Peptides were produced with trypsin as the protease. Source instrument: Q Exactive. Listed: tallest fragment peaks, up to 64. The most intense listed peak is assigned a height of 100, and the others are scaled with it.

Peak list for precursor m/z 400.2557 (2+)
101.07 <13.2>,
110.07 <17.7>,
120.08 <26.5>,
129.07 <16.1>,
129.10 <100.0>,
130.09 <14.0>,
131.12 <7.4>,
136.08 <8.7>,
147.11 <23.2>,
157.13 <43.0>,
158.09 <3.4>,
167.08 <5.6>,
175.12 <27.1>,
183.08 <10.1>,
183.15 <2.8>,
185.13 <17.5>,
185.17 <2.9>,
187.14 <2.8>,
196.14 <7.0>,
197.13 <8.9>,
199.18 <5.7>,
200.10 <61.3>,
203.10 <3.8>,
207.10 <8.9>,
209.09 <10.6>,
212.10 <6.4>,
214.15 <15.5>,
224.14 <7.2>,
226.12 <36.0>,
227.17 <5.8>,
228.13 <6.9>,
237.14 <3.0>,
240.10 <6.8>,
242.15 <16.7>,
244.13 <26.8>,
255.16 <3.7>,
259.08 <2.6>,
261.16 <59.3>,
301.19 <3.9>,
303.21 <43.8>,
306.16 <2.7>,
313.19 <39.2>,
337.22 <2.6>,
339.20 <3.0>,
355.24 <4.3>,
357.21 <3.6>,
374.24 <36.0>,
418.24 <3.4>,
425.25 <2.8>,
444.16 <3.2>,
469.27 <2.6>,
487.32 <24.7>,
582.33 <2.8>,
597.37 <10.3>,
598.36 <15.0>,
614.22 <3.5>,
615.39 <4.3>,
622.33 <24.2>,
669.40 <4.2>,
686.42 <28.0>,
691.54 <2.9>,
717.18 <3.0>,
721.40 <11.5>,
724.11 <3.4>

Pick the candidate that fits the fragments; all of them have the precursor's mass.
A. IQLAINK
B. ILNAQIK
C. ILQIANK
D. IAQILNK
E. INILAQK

Choose D, IAQILNK. For the b and y ions, the match counts are 6 for A, 3 for B, 5 for C, 8 for D and 3 for E.

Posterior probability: 0.99
Explained peaks: y1 +K = 147.11, y2 +N = 261.16, y3 +L = 374.24, y4 +I = 487.32, y5 +Q = 615.39, y6 +A = 686.42, b2 +IA = 185.13, b3 +Q = 313.19, y1-18 = 129.10, y1-17 = 130.09, y2-17 = 244.13, y3-17 = 357.21, y5-17 = 598.36, a2 = 157.13, int. QIL = 355.24